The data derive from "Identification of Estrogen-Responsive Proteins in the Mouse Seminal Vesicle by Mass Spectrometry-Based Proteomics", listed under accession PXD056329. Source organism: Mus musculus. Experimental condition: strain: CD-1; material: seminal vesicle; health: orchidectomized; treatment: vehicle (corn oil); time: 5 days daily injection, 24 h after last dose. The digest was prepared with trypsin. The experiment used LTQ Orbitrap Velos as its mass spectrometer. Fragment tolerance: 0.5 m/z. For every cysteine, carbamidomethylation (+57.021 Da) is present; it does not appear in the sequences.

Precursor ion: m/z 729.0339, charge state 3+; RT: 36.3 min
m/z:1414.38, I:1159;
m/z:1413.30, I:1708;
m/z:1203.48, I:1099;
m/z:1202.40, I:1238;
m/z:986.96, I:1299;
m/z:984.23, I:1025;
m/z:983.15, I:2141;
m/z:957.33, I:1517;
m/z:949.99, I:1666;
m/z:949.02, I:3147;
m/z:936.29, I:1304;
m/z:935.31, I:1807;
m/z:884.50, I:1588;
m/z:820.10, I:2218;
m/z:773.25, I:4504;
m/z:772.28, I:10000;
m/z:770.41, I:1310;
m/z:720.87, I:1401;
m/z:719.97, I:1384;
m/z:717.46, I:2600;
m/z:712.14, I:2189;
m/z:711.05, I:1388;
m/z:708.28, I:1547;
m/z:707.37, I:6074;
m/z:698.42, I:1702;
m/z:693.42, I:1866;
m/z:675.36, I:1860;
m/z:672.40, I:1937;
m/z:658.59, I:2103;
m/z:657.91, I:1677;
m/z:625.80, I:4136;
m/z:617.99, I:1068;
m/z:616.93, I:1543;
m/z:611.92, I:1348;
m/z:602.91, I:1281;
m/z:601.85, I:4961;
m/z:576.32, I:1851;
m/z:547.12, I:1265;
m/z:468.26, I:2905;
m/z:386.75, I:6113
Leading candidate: CQEEVSHIPAVYPGAFRPK (99%)
Mods: only the fixed ones
Molecular formula: C98H149N27O28S
Error: +0.6 ppm
Bond coverage: 8 of 18
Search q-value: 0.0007
Source protein: H-2 class II histocompatibility antigen gamma chain (Cd74, P04441)
Position in protein: 196-214
Species: Mus musculus
Precursor neutral mass: 2184.080 Da
Stretches of unproven order: C1-Q2, E3-V5, S6-H7, P9-A10, G14-K19
Identified fragments: y7 (772.28) | y7^2 (386.75) | b12^2 (707.37) | y11^2 (601.85) | y7+i (773.25) | b11^2 (625.80) | y17^2 (949.02) | y8^2 (468.26) | y15^2 or b15^2 (820.10) | b8 (983.15) | y12^2 (658.59) | y6 (675.36) | b10^2 (576.32) | y8 (935.31) | b12 (1413.30) | b12-H2O^2 (698.42) | y16^2 or b16-H2O^2 (884.50) | y14^2 (770.41) | y8+i (936.29) | y4 or b4 (547.12) | y11 (1202.40) | b12+i (1414.38) | y11+i (1203.48) | b8+i (984.23)